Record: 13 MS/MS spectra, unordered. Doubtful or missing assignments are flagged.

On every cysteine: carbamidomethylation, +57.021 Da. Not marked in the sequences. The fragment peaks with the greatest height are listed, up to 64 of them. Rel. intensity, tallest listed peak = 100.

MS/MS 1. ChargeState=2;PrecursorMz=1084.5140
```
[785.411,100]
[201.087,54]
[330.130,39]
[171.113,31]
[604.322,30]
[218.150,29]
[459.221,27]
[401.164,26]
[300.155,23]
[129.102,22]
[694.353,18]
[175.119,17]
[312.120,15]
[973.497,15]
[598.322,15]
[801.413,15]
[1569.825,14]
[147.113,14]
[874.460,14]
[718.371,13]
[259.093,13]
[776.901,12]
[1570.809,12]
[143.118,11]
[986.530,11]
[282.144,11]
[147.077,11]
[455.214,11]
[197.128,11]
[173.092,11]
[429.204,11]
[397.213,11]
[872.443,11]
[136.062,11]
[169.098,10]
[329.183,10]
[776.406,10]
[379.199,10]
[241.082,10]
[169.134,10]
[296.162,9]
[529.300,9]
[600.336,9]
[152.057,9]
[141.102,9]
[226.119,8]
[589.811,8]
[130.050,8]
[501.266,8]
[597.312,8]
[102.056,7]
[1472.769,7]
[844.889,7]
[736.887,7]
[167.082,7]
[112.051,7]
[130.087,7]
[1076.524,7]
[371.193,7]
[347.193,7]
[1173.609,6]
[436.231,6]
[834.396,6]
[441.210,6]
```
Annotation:
y16-H3PO4^2+ 785.411
internal AE 201.087
internal AEE 330.130
b2 171.113
y2 218.150
internal AEEA 401.164
b3 300.155
y1-H2O 129.102
internal AEE-H2O 312.120
y10-H3PO4 973.497
y8-H3PO4 801.413
y16-H3PO4 1569.825
y1 147.113
internal EE 259.093
a2 143.118
b3-H2O 282.144
internal TA 173.092
b4 429.204
y9-H3PO4 872.443
internal AP 169.098
y3-H2O 329.183
internal EE-H2O 241.082
internal PPT 296.162
y5-H3PO4 529.300
y6-H3PO4 600.336
internal AP-CO 141.102
imm E 102.056
y15-H3PO4 1472.769
y15-H3PO4^2+ 736.887
y1-NH3 130.087
y3 347.193
y12-H3PO4 1173.609
y16^2+ 834.396
Call: VAEEAPPTTSLTASNAS(+79.97)LEAK isolated at M+1
Est. probability: 0.95
Backbone bonds with an ion: 7 of 20; From protein: Glucan synthesis regulatory protein (cot-2, P38678); Order not shown by the fragments: V1-A2, P6-L18

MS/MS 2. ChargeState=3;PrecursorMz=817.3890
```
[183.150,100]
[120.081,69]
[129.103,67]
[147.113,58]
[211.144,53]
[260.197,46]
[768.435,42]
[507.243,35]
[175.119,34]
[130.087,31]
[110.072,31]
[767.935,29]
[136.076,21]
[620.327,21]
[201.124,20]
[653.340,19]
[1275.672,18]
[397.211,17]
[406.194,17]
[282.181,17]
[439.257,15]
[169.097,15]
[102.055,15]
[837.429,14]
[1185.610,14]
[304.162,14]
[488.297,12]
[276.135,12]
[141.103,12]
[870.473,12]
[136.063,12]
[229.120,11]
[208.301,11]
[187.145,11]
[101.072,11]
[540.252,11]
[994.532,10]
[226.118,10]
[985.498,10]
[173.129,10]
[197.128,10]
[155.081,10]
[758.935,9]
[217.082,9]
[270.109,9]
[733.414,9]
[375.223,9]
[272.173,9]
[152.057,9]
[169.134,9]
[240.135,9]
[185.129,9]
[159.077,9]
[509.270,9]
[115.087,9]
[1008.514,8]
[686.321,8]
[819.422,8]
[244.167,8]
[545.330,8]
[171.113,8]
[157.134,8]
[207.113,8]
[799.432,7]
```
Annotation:
a2 183.150
y1-H2O 129.103
y1 147.113
b2 211.144
y5 507.243
y1-NH3 130.087
imm H 110.072
y6 620.327
b4 397.211
y4 406.194
b3 282.181
y11 1185.610
y8 870.473
y9 985.498
y7 733.414
Call: PLADT(+79.97)ASNGGSTLSLDHLITGSDK
Est. probability: 0.25
Also possible: PLADTAS(+79.97)NGGSTLSLDHLITGSDK (prob. 0.25); PLADTASNGGS(+79.97)TLSLDHLITGSDK (prob. 0.20); PLADTASNGGST(+79.97)LSLDHLITGSDK (prob. 0.15)
From protein: Ornithine aminotransferase (ota, U9W8E1)

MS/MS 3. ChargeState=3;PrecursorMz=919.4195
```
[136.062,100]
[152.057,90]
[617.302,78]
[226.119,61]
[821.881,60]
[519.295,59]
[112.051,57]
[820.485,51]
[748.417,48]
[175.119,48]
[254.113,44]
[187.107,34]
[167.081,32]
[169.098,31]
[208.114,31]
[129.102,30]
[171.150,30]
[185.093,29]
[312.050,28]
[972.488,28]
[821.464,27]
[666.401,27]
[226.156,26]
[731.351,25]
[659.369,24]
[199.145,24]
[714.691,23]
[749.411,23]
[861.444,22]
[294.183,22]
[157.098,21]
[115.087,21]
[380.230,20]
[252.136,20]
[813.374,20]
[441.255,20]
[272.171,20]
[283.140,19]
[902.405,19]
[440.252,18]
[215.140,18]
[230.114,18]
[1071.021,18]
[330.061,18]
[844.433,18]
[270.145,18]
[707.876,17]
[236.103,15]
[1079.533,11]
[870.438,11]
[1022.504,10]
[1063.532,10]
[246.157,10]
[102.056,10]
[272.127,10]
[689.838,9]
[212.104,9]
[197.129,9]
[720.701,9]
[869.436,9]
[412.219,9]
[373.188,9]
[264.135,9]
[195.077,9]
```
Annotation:
y6 617.302
y1 175.119
a2 171.150
y10 972.488
y7 731.351
b2 199.145
y8 844.433
imm E 102.056
Call: VVEPATPSSDAGSSTTS(+79.97)QGALNPGNSSR isolated at M+2
Est. probability: 0.20
Also possible: VVEPAT(+79.97)PSSDAGSSTTSQGALNPGNSSR isolated at M+2 (prob. 0.15); VVEPATPSSDAGSSTT(+79.97)SQGALNPGNSSR isolated at M+2 (prob. 0.10); other (prob. 0.55)

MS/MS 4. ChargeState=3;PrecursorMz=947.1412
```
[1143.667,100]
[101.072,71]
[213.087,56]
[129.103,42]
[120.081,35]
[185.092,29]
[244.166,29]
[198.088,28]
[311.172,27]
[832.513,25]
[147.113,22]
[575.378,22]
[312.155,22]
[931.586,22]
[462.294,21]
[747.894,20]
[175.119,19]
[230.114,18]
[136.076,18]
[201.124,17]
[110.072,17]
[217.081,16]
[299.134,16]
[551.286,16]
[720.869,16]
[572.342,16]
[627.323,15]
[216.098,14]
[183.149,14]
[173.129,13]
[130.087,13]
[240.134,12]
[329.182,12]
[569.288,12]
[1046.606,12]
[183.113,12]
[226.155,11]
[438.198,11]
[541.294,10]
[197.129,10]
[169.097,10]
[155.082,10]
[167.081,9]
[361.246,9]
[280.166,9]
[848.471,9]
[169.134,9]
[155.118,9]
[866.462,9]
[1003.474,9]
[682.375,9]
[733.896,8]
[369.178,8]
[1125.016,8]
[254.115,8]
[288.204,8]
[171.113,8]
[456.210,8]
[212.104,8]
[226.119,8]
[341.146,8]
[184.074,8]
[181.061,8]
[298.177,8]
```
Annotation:
y11 1143.667
imm Q 101.072
y1-H2O 129.103
b3-H2O 311.172
y8 832.513
y1 147.113
y5 575.378
b3-NH3 312.155
y9 931.586
y4 462.294
b2 201.124
y11^2+ 572.342
a2 173.129
y1-NH3 130.087
b3 329.182
y10 1046.606
b2-H2O 183.113
y3 361.246
internal SIP-H2O 280.166
internal PDVG 369.178
internal PDVGS 456.210
internal SIP 298.177
Call: LSQPSSS(+79.97)PSSLDTQSIPDVGSILTTLK isolated at M+1
Est. probability: 0.40
Also possible: LSQPSSSPSSLDTQS(+79.97)IPDVGSILTTLK isolated at M+1 (prob. 0.10); LSQPSS(+79.97)SPSSLDTQSIPDVGSILTTLK isolated at M+1 (prob. 0.10); LSQPSSSPSSLDT(+79.97)QSIPDVGSILTTLK isolated at M+1 (prob. 0.05); other (prob. 0.35)

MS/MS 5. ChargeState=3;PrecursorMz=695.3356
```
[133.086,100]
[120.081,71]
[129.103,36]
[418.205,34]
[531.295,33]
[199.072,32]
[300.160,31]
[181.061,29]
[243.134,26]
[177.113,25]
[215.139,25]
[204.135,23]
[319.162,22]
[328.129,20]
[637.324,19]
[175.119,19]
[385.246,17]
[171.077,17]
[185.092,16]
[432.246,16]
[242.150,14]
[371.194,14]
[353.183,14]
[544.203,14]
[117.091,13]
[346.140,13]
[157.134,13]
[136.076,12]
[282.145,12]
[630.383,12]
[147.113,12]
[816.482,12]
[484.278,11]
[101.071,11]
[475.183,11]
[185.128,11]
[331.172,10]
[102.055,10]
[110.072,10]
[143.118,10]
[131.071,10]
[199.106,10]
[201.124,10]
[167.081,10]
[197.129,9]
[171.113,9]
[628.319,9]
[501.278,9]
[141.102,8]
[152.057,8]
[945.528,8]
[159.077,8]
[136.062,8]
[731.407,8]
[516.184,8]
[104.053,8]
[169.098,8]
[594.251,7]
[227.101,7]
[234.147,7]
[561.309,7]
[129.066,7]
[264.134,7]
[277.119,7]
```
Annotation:
y4-H3PO4 418.205
y5-H3PO4 531.295
b3 300.160
b2 243.134
a2 215.139
y13-H3PO4^2+ 637.324
y1 175.119
internal GIA 242.150
internal EGIA 371.194
b3-H2O 282.145
b5 484.278
y3-H3PO4 331.172
imm E 102.055
y7-H3PO4 731.407
y4 516.184
Call: IEGIAIDPPSSSSSLLSSS(+79.97)R isolated at M+1
Est. probability: 0.45
Also possible: IEGIAIDPPSSSSSLLSS(+79.97)SR isolated at M+1 (prob. 0.30); IEGIAIDPPSSSSSLLS(+79.97)SSR isolated at M+1 (prob. 0.10)
From protein: Uncharacterized protein (NCU02461, Q7S446)

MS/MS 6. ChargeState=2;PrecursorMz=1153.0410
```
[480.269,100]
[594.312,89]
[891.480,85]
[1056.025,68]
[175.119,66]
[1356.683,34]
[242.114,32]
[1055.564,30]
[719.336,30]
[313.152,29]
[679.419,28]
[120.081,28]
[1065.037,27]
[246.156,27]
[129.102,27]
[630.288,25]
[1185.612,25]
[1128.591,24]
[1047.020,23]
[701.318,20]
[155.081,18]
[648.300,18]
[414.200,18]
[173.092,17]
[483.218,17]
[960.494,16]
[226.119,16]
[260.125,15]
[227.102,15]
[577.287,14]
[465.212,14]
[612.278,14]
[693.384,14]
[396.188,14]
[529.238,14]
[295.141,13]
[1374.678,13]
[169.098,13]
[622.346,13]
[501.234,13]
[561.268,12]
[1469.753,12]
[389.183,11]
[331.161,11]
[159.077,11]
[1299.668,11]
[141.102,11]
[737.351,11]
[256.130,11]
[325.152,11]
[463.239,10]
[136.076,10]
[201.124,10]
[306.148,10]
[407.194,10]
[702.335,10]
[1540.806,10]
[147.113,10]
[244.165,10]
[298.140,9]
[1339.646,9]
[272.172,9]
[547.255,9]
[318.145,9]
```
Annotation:
y4 480.269
y5 594.312
y8 891.480
y1 175.119
y14-H3PO4 1356.683
b3-H2O 242.114
b8-H2O 719.336
b4-H2O 313.152
imm F 120.081
y2 246.156
y12-H3PO4 1185.612
y11-H3PO4 1128.591
internal GP 155.081
b7-H2O 648.300
b5-H2O 414.200
internal AT 173.092
y9-H3PO4 960.494
internal GPA 226.119
b3 260.125
y5-NH3 577.287
y6 693.384
internal PA 169.098
b6-H2O 501.234
y15-H3PO4 1469.753
b4 331.161
b2 159.077
y13-H3PO4 1299.668
internal PA-CO 141.102
b8 737.351
y4-NH3 463.239
internal TV 201.124
internal SFA 306.148
internal ATSF 407.194
y16-H3PO4 1540.806
Call: SATATSFAIGNGPAS(+79.97)PTVNPHAR isolated at M+1
Est. probability: 0.99
Backbone bonds with an ion: 10 of 22; From protein: Uncharacterized protein (NCU07238, Q7RWA8); Order not shown by the fragments: S1-A2, T5-A8, I9-S15, P16-T17, P20-H21

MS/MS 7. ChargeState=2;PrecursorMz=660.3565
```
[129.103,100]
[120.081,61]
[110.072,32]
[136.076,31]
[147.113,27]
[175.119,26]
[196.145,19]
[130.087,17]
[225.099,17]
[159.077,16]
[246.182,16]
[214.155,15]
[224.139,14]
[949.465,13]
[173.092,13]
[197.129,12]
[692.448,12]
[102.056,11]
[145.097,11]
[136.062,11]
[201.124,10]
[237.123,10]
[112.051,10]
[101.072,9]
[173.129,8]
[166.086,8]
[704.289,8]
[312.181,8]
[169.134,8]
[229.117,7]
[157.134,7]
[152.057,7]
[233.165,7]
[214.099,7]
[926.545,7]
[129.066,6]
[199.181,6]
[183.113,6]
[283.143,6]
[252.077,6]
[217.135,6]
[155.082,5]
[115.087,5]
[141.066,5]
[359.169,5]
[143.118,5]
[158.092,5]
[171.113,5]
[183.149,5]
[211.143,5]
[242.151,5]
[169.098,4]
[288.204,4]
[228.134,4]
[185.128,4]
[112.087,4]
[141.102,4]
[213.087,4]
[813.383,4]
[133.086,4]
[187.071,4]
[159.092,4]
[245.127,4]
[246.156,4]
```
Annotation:
y1-H2O 129.103
imm F 120.081
y1 147.113
y1-NH3 130.087
y2 246.182
a2 214.155
b2-H2O 224.139
y8 949.465
imm E 102.056
a1 101.072
internal PFNTED 704.289
internal PFN 359.169
b2 242.151
Call: QLKPFNTEDVK isolated at M+1
Est. probability: 0.75
Also possible: other (prob. 0.25)

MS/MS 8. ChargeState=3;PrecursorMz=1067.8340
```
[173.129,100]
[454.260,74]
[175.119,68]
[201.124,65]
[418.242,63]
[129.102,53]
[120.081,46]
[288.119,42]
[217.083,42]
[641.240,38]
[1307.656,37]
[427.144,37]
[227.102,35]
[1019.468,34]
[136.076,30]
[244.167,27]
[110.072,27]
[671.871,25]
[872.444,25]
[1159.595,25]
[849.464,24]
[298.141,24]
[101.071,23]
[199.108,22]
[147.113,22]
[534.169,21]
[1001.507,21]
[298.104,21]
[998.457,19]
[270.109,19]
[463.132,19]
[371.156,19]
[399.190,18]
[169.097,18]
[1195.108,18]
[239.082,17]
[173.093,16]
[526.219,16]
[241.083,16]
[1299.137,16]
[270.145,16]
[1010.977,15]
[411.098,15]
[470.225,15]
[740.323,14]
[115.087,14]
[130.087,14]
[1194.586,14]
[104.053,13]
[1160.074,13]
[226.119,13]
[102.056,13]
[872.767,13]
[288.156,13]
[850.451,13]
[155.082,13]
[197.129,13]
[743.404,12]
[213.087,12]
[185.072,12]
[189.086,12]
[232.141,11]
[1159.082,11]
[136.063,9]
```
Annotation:
a2 173.129
y1 175.119
b2 201.124
y4 418.242
imm F 120.081
internal SEA 288.119
y27-H3PO4^2+ 1307.656
y13^2+ 671.871
y17-H3PO4^2+ 849.464
internal EAP 298.141
internal SEA-H2O 270.109
b4-H2O 399.190
b3-H2O 270.145
b5-H2O 470.225
imm E 102.056
b3 288.156
y7 743.404
y24-H3PO4^2+ 1159.082
Call: TVSEAPEAGSTASTDSKAS(+79.97)PFGAARPIDTAAR isolated at M+2
Est. probability: 0.65
Also possible: TVSEAPEAGSTASTDS(+79.97)KASPFGAARPIDTAAR isolated at M+2 (prob. 0.20); other (prob. 0.15)
From protein: Translation initiation factor 4B (NCU00457, Q7RXY7)

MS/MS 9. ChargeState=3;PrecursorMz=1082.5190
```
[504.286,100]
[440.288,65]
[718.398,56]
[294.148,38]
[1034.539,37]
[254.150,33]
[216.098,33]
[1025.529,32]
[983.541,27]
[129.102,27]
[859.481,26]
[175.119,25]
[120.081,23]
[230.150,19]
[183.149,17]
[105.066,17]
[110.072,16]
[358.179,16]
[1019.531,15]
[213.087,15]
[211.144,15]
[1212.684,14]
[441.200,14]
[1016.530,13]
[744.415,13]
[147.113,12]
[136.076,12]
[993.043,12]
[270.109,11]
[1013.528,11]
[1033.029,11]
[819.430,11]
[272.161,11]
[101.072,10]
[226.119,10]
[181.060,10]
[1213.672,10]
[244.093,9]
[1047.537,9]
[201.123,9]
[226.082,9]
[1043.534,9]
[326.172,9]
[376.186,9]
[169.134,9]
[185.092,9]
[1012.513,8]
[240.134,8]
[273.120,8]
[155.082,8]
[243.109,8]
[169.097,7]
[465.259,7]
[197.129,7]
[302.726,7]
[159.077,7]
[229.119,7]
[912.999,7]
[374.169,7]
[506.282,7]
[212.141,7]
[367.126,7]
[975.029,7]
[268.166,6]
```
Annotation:
y4 504.286
y4-CH4SO 440.288
y2 294.148
b2 216.098
y9-CH4SO 983.541
y1-H2O 129.102
y2-CH4SO 230.150
imm H 110.072
internal PIM(+15.99) 358.179
internal PDLD 441.200
y1 147.113
internal GPD 270.109
y7 819.430
imm Q 101.072
y9 1047.537
internal PDL 326.172
b3 273.120
b4 374.169
Call: SQGTST(+79.97)PIHNILQNENGPDLDIDSIPIM(+15.99)K isolated at M+2
Est. probability: 0.55
Also possible: SQGTS(+79.97)TPIHNILQNENGPDLDIDSIPIM(+15.99)K isolated at M+2 (prob. 0.15); SQGTS(+79.97)TPIHNILQNEN(+0.98)GPDLDIDSIPIM(+15.99)K isolated at M+1 (prob. 0.05); other (prob. 0.25)

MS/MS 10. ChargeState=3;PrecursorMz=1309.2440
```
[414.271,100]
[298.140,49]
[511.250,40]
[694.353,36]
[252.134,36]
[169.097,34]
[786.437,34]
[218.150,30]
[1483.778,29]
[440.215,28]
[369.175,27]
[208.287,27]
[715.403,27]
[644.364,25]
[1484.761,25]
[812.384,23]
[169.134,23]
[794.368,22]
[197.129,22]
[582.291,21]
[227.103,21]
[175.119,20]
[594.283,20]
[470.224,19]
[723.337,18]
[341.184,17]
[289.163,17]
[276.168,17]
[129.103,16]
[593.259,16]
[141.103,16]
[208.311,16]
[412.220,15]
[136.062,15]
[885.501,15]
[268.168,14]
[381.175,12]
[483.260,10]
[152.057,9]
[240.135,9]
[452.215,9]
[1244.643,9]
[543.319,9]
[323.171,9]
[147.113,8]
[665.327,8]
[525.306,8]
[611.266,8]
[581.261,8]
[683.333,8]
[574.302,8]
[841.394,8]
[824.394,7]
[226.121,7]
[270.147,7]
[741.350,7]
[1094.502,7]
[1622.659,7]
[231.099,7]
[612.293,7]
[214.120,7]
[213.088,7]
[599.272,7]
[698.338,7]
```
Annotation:
y4 414.271
b3 298.140
b6 511.250
b2 169.097
y8 786.437
y2 218.150
y15 1483.778
b5 440.215
b4 369.175
y7 715.403
y6 644.364
b9 812.384
internal PV-CO 169.134
b9-H2O 794.368
internal PV 197.129
b7 582.291
internal PE 227.103
internal PATEA 470.224
a4 341.184
y1-H2O 129.103
a2 141.103
a5 412.220
y9 885.501
internal PVA 268.168
a6 483.260
internal PAA 240.135
y12 1244.643
y5 543.319
y1 147.113
b8-H2O 665.327
y5-H2O 525.306
b8 683.333
y16-NH3^2+ 824.394
a3 270.147
internal TE 231.099
internal AAA 214.120
internal TE-H2O 213.088
internal PAATEE 599.272
Call: APEAAAATEPATEAAAET(+79.97)PATEET(+79.97)PAATEEVAATEPVAK isolated at M+1
Est. probability: 0.40
Also possible: APEAAAATEPAT(+79.97)EAAAETPATEET(+79.97)PAATEEVAATEPVAK isolated at M+1 (prob. 0.20); APEAAAATEPAT(+79.97)EAAAET(+79.97)PATEETPAATEEVAATEPVAK isolated at M+1 (prob. 0.15); other (prob. 0.25)

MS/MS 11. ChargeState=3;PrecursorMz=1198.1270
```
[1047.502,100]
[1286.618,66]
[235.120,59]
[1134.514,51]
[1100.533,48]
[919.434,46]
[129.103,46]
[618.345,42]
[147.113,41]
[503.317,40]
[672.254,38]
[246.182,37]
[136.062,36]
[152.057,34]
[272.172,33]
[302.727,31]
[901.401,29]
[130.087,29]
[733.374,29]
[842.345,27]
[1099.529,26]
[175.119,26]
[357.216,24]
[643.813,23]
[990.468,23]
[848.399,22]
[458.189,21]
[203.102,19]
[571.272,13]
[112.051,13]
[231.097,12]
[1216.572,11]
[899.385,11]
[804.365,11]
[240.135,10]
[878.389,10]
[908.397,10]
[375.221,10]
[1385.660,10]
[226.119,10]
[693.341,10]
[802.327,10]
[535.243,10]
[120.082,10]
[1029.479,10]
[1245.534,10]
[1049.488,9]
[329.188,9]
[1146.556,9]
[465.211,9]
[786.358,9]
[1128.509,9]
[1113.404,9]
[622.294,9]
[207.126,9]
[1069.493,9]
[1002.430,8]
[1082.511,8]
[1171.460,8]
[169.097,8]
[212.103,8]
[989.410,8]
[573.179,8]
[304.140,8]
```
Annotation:
y10 1047.502
y13-H3PO4 1286.618
internal PH 235.120
y8 919.434
y1-H2O 129.103
y5 618.345
y1 147.113
y4 503.317
b13-H3PO4^2+ 672.254
y2 246.182
y1-NH3 130.087
y6 733.374
y3-H2O 357.216
y13-H3PO4^2+ 643.813
y9 990.468
y7 848.399
a2 203.102
b2 231.097
b8-H3PO4 804.365
y3 375.221
y14-H3PO4^2+ 693.341
y10-H2O 1029.479
y11 1146.556
b4 465.211
internal PH-CO 207.126
b11-H3PO4 1171.460
internal PHS(+79.97)GN 573.179
Call: TEPHS(+79.97)GNVS(+79.97)EAGDLAS(+79.97)TTDVAS(+79.97)VGAADDDKEVK
Est. probability: 0.40
Also possible: TEPHS(+79.97)GNVS(+79.97)EAGDLASTT(+79.97)DVAS(+79.97)VGAADDDKEVK (prob. 0.25); TEPHS(+79.97)GNVS(+79.97)EAGDLAST(+79.97)TDVAS(+79.97)VGAADDDKEVK (prob. 0.20)
From protein: asparaginase (NCU03768, V5ILF4)

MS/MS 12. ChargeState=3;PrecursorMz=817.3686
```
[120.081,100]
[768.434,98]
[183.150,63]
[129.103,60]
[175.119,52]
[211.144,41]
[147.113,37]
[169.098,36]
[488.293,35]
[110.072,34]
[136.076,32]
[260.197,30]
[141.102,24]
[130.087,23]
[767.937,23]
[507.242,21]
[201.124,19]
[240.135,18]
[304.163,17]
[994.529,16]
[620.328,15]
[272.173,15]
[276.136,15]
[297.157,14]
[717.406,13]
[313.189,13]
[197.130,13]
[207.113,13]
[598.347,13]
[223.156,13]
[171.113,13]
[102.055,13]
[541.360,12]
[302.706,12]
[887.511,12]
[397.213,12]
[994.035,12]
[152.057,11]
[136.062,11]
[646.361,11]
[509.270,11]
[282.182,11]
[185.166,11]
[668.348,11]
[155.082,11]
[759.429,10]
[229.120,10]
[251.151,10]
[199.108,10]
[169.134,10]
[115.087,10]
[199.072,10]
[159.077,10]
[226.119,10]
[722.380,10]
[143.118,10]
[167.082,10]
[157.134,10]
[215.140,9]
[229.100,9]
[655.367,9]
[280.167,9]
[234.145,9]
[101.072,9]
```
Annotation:
imm F 120.081
y1-H2O 129.103
y1 147.113
y4 488.293
imm H 110.072
imm Y 136.076
y2 260.197
y1-NH3 130.087
internal PAA 240.135
internal PAAG 297.157
y7 717.406
internal AAGL 313.189
a2 223.156
y9 887.511
y6 646.361
b2 251.151
y15-H2O^2+ 722.380
y5^2+ 280.167
Call: HIM(+15.99)SGSY(+79.97)DSFTPAAGLASAPMLK isolated at M+2
Est. probability: 0.20
Also possible: HIM(+15.99)S(+79.97)GSYDSFTPAAGLASAPMLK isolated at M+2 (prob. 0.10); HIM(+15.99)SGSYDSFT(+79.97)PAAGLASAPMLK isolated at M+2 (prob. 0.10); HIM(+15.99)SGSYDS(+79.97)FTPAAGLASAPMLK isolated at M+2 (prob. 0.10); other (prob. 0.50)

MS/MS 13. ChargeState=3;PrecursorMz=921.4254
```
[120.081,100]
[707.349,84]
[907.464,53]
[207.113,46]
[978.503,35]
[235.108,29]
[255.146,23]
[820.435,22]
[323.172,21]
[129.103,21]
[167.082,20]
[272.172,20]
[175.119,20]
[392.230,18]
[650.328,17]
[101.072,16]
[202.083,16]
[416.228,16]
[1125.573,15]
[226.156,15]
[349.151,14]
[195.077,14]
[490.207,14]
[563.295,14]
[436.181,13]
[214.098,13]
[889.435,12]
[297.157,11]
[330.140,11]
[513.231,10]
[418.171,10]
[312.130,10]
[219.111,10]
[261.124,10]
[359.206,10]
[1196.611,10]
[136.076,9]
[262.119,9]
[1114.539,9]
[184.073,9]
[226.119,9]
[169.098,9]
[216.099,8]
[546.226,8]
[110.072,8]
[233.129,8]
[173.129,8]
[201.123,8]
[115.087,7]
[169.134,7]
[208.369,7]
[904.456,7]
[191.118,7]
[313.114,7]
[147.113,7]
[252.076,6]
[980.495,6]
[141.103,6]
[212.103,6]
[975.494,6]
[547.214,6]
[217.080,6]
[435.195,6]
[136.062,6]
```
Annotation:
imm F 120.081
y2-NH3 255.146
y2 272.172
y1 175.119
imm Q 101.072
internal GGS 202.083
y4 416.228
y5 563.295
y3 359.206
internal GGS-H2O 184.073
y9 975.494
Call: T(+79.97)PARAAGGSTSVLET(+79.97)VQEVSPFGSPR isolated at M+1
Est. probability: 0.15
Also possible: T(+79.97)PARAAGGSTS(+79.97)VLETVQEVSPFGSPR isolated at M+1 (prob. 0.15); T(+79.97)PARAAGGS(+79.97)TSVLETVQEVSPFGSPR isolated at M+1 (prob. 0.10); T(+79.97)PARAAGGST(+79.97)SVLETVQEVSPFGSPR isolated at M+1 (prob. 0.05); other (prob. 0.55)

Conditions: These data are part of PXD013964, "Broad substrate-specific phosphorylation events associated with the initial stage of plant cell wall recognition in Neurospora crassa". Species sampled: Neurospora crassa. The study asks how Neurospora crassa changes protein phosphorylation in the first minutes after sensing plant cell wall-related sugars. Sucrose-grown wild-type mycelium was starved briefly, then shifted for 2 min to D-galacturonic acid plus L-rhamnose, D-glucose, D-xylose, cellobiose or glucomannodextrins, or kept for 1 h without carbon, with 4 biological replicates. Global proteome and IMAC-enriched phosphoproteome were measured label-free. Enzymatic digestion was performed using trypsin. Instrument: Q Exactive.